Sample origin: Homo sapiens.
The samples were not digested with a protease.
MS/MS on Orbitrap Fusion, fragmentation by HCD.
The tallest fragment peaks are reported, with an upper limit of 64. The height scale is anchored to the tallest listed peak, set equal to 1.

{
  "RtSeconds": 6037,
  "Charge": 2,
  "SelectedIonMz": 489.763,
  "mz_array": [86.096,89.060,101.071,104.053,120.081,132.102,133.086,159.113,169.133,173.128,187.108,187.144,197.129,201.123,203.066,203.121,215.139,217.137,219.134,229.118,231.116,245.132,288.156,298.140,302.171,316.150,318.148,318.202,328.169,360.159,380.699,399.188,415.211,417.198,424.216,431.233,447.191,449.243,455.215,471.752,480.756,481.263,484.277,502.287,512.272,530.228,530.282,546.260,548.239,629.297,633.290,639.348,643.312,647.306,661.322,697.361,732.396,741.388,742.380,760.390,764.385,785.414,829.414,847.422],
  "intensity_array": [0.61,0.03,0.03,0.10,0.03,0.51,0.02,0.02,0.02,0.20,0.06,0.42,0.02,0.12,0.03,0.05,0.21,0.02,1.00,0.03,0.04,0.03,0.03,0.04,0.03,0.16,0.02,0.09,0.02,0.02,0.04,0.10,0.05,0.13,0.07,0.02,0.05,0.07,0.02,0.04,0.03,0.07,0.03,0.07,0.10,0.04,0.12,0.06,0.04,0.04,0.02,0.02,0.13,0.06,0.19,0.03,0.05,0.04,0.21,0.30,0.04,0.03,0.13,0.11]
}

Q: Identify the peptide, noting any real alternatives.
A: TLSDIMVSL
Probability: 99%

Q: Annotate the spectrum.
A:
| m/z | ion |
|---|---|
| 219.134 | y2 |
| 86.096 | immonium L/I |
| 132.102 | y1 |
| 187.144 | a2 |
| 760.390 | b7 |
| 215.139 | b2 |
| 742.380 | b7-H2O |
| 661.322 | b6 |
| 316.150 | internal LSD |
| 643.312 | b6-H2O |
| 417.198 | b4 |
| 829.414 | b8-H2O |
| 201.123 | y2-H2O |
| 530.282 | b5 |
| 847.422 | b8 |
| 399.188 | b4-H2O |
| 104.053 | immonium M |
| 512.272 | b5-H2O |
| 318.202 | y3 |
| 502.287 | a5 |
| 449.243 | y4 |
| 187.108 | internal VS |
| 447.191 | internal SDIM |
| 203.121 | internal MV-CO |
| 732.396 | a7 |
| 231.116 | internal MV |
| 298.140 | internal LSD-H2O |
| 764.385 | y7 |
| 203.066 | internal SD |
| 480.756 | precursor-H2O 2+ |
| 229.118 | internal DI |
| 302.171 | b3 |
| 245.132 | internal IM |
| 197.129 | b2-H2O |
| 217.137 | internal IM-CO |
| 360.159 | internal DIM |
| 431.233 | y4-H2O |
| 318.148 | internal MVS |
| 159.113 | internal VS-CO |

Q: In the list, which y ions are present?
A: y1, y2, y3, y4 and y7.